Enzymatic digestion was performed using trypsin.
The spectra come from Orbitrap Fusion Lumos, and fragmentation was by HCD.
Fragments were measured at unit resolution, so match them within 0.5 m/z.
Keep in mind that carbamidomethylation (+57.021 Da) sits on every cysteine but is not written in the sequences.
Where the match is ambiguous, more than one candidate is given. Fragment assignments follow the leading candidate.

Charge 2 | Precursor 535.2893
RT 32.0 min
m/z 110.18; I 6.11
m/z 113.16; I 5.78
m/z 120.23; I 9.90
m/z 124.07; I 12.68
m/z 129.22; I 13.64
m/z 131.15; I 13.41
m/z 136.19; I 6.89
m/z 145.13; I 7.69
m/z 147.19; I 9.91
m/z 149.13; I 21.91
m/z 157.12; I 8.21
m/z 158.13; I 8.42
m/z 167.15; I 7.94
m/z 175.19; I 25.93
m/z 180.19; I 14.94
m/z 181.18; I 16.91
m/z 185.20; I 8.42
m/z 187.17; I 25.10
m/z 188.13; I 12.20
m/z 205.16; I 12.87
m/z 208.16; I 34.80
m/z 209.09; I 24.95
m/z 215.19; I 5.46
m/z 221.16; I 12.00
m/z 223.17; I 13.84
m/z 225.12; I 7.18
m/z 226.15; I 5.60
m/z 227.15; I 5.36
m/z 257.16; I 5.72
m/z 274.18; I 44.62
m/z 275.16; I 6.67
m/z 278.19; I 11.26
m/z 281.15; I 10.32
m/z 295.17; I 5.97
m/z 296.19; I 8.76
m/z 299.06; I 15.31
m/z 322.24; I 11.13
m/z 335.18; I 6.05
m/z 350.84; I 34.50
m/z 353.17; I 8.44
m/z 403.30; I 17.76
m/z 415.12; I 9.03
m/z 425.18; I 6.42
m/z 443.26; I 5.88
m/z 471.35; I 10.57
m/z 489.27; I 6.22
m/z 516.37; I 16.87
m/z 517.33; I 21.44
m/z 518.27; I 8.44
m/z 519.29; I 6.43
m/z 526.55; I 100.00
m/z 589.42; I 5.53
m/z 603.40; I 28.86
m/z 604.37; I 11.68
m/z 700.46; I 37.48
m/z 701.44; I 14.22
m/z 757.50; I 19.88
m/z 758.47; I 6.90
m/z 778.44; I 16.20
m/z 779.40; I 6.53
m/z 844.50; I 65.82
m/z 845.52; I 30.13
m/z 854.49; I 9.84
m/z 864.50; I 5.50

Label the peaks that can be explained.
ion	m/z
y1	175.19
y2	274.18
y3	403.30
y4	516.37
y5	603.40
y6	700.46
y6^2	350.84
y7	757.50
y8	844.50
y9^2	471.35
b2	226.15
y1-H2O	157.12
y1-NH3	158.13
y2-NH3	257.16
b2-H2O	208.16
b3-H2O	295.17
b3-NH3	296.19
b4-NH3	353.17
b8-H2O	778.44
prec-H2O^2	526.55
y5 M+1	604.37
y6 M+1	701.44
y7 M+1	758.47
y8 M+1	845.52

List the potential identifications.
1) QPSGPSLEVR 0.99